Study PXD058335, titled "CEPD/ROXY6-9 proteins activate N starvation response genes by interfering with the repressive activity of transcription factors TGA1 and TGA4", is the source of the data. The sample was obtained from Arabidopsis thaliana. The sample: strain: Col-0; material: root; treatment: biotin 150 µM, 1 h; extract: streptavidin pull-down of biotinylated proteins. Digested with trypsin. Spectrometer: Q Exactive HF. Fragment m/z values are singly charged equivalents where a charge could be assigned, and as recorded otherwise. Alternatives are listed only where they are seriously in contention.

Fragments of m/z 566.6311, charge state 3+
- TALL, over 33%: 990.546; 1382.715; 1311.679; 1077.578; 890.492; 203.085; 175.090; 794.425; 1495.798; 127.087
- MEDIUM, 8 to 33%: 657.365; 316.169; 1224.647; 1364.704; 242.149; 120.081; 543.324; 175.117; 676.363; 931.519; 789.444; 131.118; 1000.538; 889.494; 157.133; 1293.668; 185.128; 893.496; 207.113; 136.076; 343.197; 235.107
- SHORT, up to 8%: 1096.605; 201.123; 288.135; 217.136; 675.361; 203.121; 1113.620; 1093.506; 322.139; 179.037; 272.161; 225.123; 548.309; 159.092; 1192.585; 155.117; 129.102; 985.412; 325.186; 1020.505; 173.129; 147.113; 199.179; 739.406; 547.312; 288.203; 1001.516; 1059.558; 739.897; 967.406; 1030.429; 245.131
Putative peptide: AMLASFSPVHNGPLTR (confidence 99%)
PTMs: none | Elemental formula: C75H120N22O21S | Precursor mass error: -0.3 ppm | Share of listed intensity explained: 69% | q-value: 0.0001 | Observed mass: 1696.871 Da
Identified fragments: immonium F 120.081, int(LA-CO) 157.133, a2 175.090, y1 175.117, int(LA) 185.128, b2 203.085, int(SF-CO) 207.113, int(ML-CO) 217.136, int(SF) 235.107, int(ML) 245.131, int(LAS) 272.161, b3 316.169, int(SFS) 322.139, y5 543.324, y6 657.365, y14-NH3 2+ 739.897, y7 794.425, y8 893.496, y9 990.546, y10-H2O 1059.558, y10 1077.578, y11 1224.647, y12-H2O 1293.668, y12 1311.679, y13-H2O 1364.704, y13 1382.715, y14 1495.798